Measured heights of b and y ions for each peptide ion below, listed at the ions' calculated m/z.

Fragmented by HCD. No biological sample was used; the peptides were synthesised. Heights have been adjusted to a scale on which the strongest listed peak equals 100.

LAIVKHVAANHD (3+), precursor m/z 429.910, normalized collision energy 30
(185.128 100) [b2]
(587.820 78) [y11++]
(527.221 71) [y5]
(495.759 67) [y9++]
(552.301 67) [y10++]
(763.348 66) [y7]
(382.178 59) [y7++]
(446.225 50) [y8++]
(626.289 46) [y6]
(271.104 44) [y2]
(456.184 22) [y4]
(891.443 22) [y8]
(385.147 12) [y3]
(298.213 8) [b3]
(990.512 6) [y9]
(134.045 3) [y1]

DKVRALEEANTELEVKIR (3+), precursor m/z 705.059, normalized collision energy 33
(757.493 100) [y6]
(644.409 84) [y5]
(515.366 58) [y4]
(886.536 54) [y7]
(175.119 42) [y1]
(416.298 33) [y3]
(987.583 31) [y8]
(941.505 30) [b8]
(1012.542 29) [b9]
(506.775 27) [b9++]
(563.796 25) [b10++]
(379.250 23) [y6++]
(471.256 22) [b8++]
(812.462 22) [b7]
(288.203 18) [y2]
(494.295 18) [y8++]
(1101.626 16) [y9]
(1126.585 16) [b10]
(614.320 15) [b11++]
(683.420 15) [b6]
(678.841 11) [b12++]
(406.735 10) [b7++]
(551.317 10) [y9++]
(443.771 8) [y7++]
(570.336 8) [b5]
(244.129 6) [b2]
(499.299 6) [b4]
(735.383 6) [b13++]
(322.708 5) [y5++]
(935.523 5) [y16++]
(1172.663 5) [y10]
(342.214 4) [b6++]
(343.198 4) [b3]
(586.835 4) [y10++]
(651.357 4) [y11++]
(799.905 4) [b14++]
(1356.675 4) [b12]

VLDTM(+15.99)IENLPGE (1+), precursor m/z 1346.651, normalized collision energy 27
(1045.523 100) [b9]
(932.439 43) [b8]
(576.270 24) [b5]
(689.354 21) [b6]
(818.396 17) [b7]
(302.135 15) [y3]
(415.219 4) [y4]
(429.234 3) [b4]
(771.388 1) [y7]
(1142.576 1) [b10]